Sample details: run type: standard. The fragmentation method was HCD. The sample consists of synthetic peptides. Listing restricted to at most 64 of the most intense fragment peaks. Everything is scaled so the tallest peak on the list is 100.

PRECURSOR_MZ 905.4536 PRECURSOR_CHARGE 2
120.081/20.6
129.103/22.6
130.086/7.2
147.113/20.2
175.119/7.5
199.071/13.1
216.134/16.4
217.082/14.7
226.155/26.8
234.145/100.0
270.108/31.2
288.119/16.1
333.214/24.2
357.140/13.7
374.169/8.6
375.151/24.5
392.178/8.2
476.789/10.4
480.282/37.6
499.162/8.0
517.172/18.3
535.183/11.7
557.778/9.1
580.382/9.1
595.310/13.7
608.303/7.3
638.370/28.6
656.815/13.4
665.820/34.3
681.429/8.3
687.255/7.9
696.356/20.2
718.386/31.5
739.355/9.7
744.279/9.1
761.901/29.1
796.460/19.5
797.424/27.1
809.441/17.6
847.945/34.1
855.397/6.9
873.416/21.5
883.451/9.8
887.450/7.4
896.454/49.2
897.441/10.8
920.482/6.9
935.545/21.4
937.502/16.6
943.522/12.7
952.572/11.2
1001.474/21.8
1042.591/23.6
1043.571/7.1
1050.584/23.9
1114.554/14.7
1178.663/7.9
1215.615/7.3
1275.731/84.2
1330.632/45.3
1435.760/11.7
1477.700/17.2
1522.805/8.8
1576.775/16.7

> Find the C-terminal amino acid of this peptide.
Lysine, written K.

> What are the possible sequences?
DTASC[+57.0215]PKLQLTDFVSK (confidence 0.99)

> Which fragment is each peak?
120.081  imm F
129.103  y(1)-H2O
130.086  y(1)-NH3
147.113  y(1)
199.071  b(2)-H2O
216.134  y(2)-H2O
217.082  b(2)
226.155  int(PK)
234.145  y(2)
270.108  b(3)-H2O
288.119  b(3)
333.214  y(3)
357.140  b(4)-H2O
375.151  b(4)
480.282  y(4)
517.172  b(5)-H2O
535.183  b(5)
557.778  b(10)(2+)
580.382  int(PKLQL)
595.310  y(5)
608.303  b(11)(2+)
638.370  y(11)(2+)
656.815  b(12)-H2O(2+)
665.820  b(12)(2+)
681.429  int(PKLQLT)
696.356  y(6)
718.386  y(12)(2+)
739.355  b(13)(2+)
761.901  y(13)(2+)
797.424  y(14)(2+)
809.441  y(7)
847.945  y(15)(2+)
855.397  b(8)-H2O
873.416  b(8)
896.454  parent-H2O(2+)
920.482  y(8)-NH3
937.502  y(8)
1001.474  b(9)
1050.584  y(9)
1114.554  b(10)
1215.615  b(11)
1275.731  y(11)
1330.632  b(12)
1435.760  y(12)
1477.700  b(13)
1522.805  y(13)
1576.775  b(14)

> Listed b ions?
b2, b3, b4, b5, b8, b9, b10, b11, b12, b13 and b14.

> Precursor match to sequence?
The theoretical value, m/z 905.4562, yields a relative error of -2.9 ppm.

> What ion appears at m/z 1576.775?
Identity of m/z 1576.775: b(14) - the first 14 residues (DTASCPKLQLTDFV), charge 1+.

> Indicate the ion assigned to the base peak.
m/z: 234.145 | Ion: y(2) | Description: the last 2 residues (SK), charge 1+